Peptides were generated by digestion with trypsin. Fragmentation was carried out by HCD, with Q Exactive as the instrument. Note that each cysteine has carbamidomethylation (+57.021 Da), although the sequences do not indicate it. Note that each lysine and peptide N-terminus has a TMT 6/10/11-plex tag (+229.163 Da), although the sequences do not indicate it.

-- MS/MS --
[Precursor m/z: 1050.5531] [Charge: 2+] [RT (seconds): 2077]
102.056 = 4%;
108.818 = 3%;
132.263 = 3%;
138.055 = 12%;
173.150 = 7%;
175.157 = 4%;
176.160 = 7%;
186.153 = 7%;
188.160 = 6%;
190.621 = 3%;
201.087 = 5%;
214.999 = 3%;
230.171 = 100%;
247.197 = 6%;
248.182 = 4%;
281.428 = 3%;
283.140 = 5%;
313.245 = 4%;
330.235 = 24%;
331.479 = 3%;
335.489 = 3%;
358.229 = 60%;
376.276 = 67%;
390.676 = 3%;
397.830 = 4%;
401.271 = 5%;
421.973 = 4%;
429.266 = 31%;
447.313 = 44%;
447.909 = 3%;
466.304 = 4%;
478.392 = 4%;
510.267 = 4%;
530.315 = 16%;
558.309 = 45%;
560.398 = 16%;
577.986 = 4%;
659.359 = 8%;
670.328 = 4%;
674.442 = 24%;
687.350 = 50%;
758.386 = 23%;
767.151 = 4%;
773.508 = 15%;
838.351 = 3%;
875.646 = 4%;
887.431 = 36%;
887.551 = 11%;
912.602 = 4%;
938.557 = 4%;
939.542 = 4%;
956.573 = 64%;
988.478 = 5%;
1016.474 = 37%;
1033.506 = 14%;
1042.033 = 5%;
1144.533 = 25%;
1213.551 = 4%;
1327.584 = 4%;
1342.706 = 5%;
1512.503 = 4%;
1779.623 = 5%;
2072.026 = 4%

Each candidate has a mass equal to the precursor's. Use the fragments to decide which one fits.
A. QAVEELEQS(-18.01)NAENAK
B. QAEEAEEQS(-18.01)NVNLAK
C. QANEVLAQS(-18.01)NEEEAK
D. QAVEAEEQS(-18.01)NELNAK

Candidate B.

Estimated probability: 90%
Peak identities: 376.276: y1, 447.313: y2, 560.398: y3, 674.442: y4, 773.508: y5, 887.551: y6, 956.573: y7, 1342.706: y10, 358.229: b1, 429.266: b2, 558.309: b3, 687.350: b4, 758.386: b5, 887.431: b6, 1016.474: b7, 1144.533: b8, 1213.551: b9, 938.557: y7-H2O, 939.542: y7-NH3, 670.328: b4-NH3, 330.235: a1, 401.271: a2, 530.315: a3, 659.359: a4, 988.478: a7, 1042.033: p-NH3²⁺, 201.087: internal AE, 283.140: internal S(-18.01)NV, 102.056: immonium E, 230.171: cleaved tag